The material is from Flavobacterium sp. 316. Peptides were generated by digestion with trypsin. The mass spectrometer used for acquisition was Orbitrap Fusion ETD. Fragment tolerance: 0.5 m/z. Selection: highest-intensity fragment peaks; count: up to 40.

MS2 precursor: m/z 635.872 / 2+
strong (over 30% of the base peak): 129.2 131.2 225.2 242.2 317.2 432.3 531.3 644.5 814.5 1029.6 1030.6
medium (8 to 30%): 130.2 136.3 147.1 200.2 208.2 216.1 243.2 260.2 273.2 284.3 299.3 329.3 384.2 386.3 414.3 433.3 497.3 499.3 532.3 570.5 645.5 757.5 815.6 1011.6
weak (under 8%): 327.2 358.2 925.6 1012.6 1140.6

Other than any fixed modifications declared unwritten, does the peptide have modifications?
Modified: yes (acetylation on the N-terminus).

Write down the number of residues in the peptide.
The peptide has 12 residues.

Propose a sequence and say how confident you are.
1. [Acetyl]-AQSALLNASILK [near certain, 99%]

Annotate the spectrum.
m/z 129.2: y1-H2O
m/z 147.1: y1
m/z 225.2: b2-NH3
m/z 242.2: y2-H2O or b2
m/z 260.2: y2
m/z 329.3: b3
m/z 531.3: y5
m/z 532.3: y5 iso1
m/z 570.5: y11-H2O++
m/z 925.6: y9-NH3
m/z 1011.6: b10 or y10-H2O
m/z 1029.6: y10
m/z 1030.6: y10 iso1
m/z 1140.6: y11-NH3

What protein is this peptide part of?
Succinate dehydrogenase/fumarate reductase cytochrome b subunit (NU08_1660, A0A444W0W6, Flavobacterium anhuiense), residues 2 to 13; it is shared, with other genes numbering 1.

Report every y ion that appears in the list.
y1, y2, y5 and y10.